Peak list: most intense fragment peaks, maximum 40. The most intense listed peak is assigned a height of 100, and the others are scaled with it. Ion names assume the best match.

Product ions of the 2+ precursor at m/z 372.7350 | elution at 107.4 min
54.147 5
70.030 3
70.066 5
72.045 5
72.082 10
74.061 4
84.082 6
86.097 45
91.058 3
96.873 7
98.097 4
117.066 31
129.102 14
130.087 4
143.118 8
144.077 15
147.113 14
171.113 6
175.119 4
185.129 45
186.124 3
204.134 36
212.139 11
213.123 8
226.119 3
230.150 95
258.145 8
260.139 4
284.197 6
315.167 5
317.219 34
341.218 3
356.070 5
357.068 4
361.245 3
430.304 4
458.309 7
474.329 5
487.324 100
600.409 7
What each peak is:
147.113	y1
204.134	y2
317.219	y3
430.304	y4
487.324	y5
600.409	y6
258.145	b2
315.167	b3
129.102	y1-18
130.087	y1-17
186.124	y2-18
117.066	a1
230.150	a2
143.118	int(IG-28)
171.113	int(IG)
284.197	int(IGI)
341.218	int(GILG)
84.082	imm K-17
86.097	imm L/I
Sequences that fit:
* [Carbamidomethyl]-SIGILGK: probable, 85%
* another sequence or form: unlikely, 15%
PTMs: carbamidomethylation on the N-terminus | Monoisotopic mass: 743.4541 Da | Mass error: +1.8 ppm | Explained intensity: 73% | Bond coverage: 6 of 6 | Observed mass: 743.455 Da | Residues the ladder does not order: none

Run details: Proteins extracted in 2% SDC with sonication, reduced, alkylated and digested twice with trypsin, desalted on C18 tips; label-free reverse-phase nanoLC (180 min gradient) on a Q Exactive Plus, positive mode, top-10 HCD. Sample details: organism: Synechococcus; treatment: cyanophage infection. The protease used was trypsin. Fragmentation was done with HCD.